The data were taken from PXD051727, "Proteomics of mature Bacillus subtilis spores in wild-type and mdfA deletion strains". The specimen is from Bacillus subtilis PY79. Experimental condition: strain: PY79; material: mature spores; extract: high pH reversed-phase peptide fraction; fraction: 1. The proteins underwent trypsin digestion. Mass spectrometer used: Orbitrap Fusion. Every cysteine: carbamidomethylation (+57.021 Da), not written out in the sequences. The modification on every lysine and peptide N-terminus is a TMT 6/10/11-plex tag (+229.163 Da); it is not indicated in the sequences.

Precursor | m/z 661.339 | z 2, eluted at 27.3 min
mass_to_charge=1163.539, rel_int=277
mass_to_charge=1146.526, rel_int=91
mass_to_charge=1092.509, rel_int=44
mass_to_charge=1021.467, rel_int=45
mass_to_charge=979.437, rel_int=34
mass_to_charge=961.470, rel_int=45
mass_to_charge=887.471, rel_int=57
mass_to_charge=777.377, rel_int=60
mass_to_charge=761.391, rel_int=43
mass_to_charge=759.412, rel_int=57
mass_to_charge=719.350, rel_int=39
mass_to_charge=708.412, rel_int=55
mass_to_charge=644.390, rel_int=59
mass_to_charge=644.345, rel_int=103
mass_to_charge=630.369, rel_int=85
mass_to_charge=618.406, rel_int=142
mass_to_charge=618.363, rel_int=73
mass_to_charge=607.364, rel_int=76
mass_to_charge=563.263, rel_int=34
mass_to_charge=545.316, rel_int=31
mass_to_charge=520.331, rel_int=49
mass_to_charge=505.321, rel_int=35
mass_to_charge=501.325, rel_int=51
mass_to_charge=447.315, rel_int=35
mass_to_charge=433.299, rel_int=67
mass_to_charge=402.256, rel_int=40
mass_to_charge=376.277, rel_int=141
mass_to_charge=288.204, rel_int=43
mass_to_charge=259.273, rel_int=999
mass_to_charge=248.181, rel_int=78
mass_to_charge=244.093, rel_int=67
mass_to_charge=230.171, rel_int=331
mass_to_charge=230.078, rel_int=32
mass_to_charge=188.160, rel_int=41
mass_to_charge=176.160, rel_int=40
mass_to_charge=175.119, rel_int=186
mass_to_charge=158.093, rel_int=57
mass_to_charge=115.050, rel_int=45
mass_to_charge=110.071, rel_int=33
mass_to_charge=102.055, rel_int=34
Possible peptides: {"ATVEEQMER": 0.90}
Mods: only the fixed ones; Chemical formula: C51[13C]4H93N14[15N]O20S; Theoretical neutral mass: 1320.6547 Da; Matched intensity: 25%; Bond coverage: 7 of 8; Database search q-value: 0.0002; Protein: Surfactin synthase subunit 2 (srfAB, Q04747); Location: 3528-3536; Organism: Bacillus subtilis; Neutral mass: 1320.663 Da; Stretches of unproven order: M7-E8
Annotated peaks: cleaved tag at 230.171, y1 at 175.119, b4 at 630.369, b5 at 759.412, y1-NH3 at 158.093, b6 at 887.471, b3 at 501.325, y8 at 1021.467, b2 at 402.256, y4 at 563.263, E immonium at 102.055